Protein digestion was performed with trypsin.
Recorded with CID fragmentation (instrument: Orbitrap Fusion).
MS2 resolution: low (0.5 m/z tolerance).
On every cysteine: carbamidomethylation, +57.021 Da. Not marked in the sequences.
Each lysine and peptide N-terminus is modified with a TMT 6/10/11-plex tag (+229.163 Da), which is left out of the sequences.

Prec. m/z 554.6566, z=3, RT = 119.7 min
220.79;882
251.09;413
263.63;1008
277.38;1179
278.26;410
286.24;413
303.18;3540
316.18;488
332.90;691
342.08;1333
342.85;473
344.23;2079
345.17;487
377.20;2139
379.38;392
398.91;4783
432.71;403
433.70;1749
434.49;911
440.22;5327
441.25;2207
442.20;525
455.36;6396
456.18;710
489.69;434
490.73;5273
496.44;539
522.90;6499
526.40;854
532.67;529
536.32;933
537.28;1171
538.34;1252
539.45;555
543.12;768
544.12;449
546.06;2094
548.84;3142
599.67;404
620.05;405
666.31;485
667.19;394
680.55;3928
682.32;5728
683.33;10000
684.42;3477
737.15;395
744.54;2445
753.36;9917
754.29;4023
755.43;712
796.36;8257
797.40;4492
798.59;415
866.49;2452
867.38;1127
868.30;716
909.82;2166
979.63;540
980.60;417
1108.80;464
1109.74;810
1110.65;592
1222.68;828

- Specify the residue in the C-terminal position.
  Arginine (R)

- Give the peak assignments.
  220.79 = y3++ | 277.38 = y4++ | 303.18 = y2 | 316.18 = a1 | 344.23 = b1 | 377.20 = y6++ | 398.91 = b5++ | 433.70 = y7++ | 440.22 = y3 | 455.36 = b6++ | 490.73 = b7++ or y8++ | 526.40 = a3 | 536.32 = b3-H2O or y4-NH3 | 537.28 = b3-NH3 | 548.84 = prec-H2O+++ | 666.31 = b4-NH3 | 680.55 = b10++ | 682.32 = y5 | 683.33 = b4 | 684.42 = b4 M+1 | 744.54 = b11++ | 753.36 = y6 | 754.29 = y6 M+1 | 796.36 = b5 | 797.40 = b5 M+1 | 866.49 = y7 | 867.38 = y7 M+1 | 979.63 = y8 | 980.60 = b7 | 1109.74 = b8 | 1110.65 = b8 M+1 | 1222.68 = b9

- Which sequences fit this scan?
  NPLEIIAELHQR, 99%

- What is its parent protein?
  Nuclear pore complex protein (PAPYR_4894, A0ABQ8UQW8), residues 43 to 54.

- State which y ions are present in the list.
  y2, y3, y4, y5, y6, y7 and y8.

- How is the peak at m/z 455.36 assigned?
  At m/z 455.36: b6++, corresponding to the first 6 residues (NPLEII), charge 2+.